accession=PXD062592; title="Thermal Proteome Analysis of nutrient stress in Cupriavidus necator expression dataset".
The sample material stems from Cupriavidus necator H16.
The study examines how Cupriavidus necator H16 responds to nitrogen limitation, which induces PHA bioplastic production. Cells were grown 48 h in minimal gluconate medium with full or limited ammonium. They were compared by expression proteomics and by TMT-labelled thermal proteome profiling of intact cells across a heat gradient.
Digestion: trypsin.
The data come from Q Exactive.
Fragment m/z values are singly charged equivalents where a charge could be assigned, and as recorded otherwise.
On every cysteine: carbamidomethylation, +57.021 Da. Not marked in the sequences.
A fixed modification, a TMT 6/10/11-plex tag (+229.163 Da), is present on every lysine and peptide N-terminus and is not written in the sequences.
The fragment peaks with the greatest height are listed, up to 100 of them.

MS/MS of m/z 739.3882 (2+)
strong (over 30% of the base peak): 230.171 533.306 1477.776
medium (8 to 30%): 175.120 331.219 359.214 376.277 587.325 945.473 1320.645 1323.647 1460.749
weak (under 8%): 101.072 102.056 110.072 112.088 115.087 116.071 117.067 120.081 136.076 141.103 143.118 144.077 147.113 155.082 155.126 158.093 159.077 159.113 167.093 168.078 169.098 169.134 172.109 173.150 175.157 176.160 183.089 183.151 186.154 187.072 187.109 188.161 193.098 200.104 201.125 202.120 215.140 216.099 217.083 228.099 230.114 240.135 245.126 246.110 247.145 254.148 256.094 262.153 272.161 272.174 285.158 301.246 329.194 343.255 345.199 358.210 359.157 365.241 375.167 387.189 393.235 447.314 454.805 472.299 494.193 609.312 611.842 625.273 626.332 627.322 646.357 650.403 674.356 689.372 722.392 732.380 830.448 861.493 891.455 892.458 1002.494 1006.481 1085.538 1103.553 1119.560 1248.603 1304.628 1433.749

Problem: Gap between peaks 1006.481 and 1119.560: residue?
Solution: The spacing of 113.079 matches leucine or isoleucine (L/I), whose residue mass is 113.084.

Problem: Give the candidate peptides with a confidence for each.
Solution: {"ELDSGVDGTLSR": "almost certain"}

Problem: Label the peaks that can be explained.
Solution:
- imm E, 102.056
- imm R-17, 112.088
- y1-17, 158.093
- y1, 175.120
- whole tag, 230.171
- y2-17, 245.126
- y2, 262.153
- int(GTL), 272.161
- a1, 331.219
- y3-17, 358.210
- int(DSGV), 359.157
- b1, 359.214
- int(DGTL), 387.189
- b2, 472.299
- y5, 533.306
- b3, 587.325
- b4, 674.356
- b6, 830.448
- y9, 891.455
- y9 iso1, 892.458
- b7, 945.473
- b8, 1002.494
- y10, 1006.481
- b9-18, 1085.538
- b9, 1103.553
- y11, 1119.560
- precursor, 1477.776

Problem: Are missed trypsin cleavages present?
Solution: None were missed.